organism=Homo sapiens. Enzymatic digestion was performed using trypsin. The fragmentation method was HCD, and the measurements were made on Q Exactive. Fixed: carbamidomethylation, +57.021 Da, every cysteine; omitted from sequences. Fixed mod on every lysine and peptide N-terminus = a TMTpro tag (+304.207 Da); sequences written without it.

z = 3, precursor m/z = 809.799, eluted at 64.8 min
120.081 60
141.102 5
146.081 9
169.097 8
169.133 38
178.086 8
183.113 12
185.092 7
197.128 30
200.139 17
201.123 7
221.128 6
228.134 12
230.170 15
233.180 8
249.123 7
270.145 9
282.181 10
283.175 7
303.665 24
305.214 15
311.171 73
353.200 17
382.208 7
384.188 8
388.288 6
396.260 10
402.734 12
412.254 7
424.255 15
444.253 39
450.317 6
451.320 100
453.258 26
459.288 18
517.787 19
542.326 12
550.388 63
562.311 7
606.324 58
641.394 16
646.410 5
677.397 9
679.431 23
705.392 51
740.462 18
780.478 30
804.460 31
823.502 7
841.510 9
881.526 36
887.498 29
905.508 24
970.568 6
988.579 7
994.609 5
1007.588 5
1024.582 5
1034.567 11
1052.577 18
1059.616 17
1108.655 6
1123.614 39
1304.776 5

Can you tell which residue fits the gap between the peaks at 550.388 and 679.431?
For a gap of 129.043, the match is glutamate (E), with residue mass 129.043.

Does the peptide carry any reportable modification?
Reportable modification: yes; oxidation on M3.

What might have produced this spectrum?
PGM(ox)VVTFAPVNITTEVK
Probability correct: 0.98
Lower-ranked matches: n/a

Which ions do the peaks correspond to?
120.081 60 imm(F)
141.102 5 int(AP-CO)
146.081 9 none
169.097 8 int(AP)
169.133 38 int(PV-CO)
178.086 8 none
183.113 12 int(VT-H2O)
185.092 7 none
197.128 30 int(PV)
200.139 17 int(NI-CO)
201.123 7 int(VT)
221.128 6 int(TF-CO)
228.134 12 int(NI)
230.170 15 none
233.180 8 none
249.123 7 int(TF)
270.145 9 none
282.181 10 none
283.175 7 none
303.665 24 none
305.214 15 tag ion
311.171 73 int(PVN)
353.200 17 none
382.208 7 int(APVN)
384.188 8 none
388.288 6 none
396.260 10 none
402.734 12 none
412.254 7 none
424.255 15 int(PVNI)
444.253 39 none
450.317 6 none
451.320 100 y1+
453.258 26 none
459.288 18 b2+
517.787 19 none
542.326 12 b3-CH4SO+
550.388 63 y2+
562.311 7 none
606.324 58 b3+
641.394 16 b4-CH4SO+
646.410 5 none
677.397 9 a4+
679.431 23 y3+
705.392 51 b4+
740.462 18 b5-CH4SO+
780.478 30 y4+
804.460 31 b5+
823.502 7 none
841.510 9 b6-CH4SO+
881.526 36 y5+
887.498 29 b6-H2O+
905.508 24 b6+
970.568 6 none
988.579 7 b7-CH4SO+
994.609 5 y6+
1007.588 5 none
1024.582 5 a7+
1034.567 11 b7-H2O+
1052.577 18 b7+
1059.616 17 b8-CH4SO+
1108.655 6 y7+
1123.614 39 b8+
1304.776 5 y9+

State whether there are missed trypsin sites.
Zero missed sites.